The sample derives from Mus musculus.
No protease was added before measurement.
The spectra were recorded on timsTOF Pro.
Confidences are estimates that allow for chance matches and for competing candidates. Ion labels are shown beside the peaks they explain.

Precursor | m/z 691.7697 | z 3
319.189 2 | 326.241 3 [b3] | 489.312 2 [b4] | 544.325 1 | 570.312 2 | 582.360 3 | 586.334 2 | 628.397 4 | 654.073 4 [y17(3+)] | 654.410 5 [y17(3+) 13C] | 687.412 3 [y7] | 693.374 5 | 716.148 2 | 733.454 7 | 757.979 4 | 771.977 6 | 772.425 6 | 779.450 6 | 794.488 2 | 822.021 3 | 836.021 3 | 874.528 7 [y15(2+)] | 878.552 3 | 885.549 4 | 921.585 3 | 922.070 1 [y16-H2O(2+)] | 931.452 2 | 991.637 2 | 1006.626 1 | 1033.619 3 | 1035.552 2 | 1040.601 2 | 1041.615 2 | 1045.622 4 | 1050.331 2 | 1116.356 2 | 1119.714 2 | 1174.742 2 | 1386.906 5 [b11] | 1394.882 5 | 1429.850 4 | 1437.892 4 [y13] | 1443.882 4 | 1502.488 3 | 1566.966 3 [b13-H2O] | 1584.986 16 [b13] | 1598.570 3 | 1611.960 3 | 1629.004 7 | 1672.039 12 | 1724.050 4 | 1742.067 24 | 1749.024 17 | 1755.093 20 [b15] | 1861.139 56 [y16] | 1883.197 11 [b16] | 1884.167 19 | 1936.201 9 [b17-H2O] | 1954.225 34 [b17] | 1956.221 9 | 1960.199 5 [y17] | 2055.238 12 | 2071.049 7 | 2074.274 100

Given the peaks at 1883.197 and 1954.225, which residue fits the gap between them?
The observed gap, 71.028, agrees with the residue mass of alanine (A), 71.037.

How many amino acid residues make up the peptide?
The peptide is 18 residues long.

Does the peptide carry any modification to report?
Nope.

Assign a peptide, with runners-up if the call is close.
LVLYFKLRPKKTPAVKAT 99%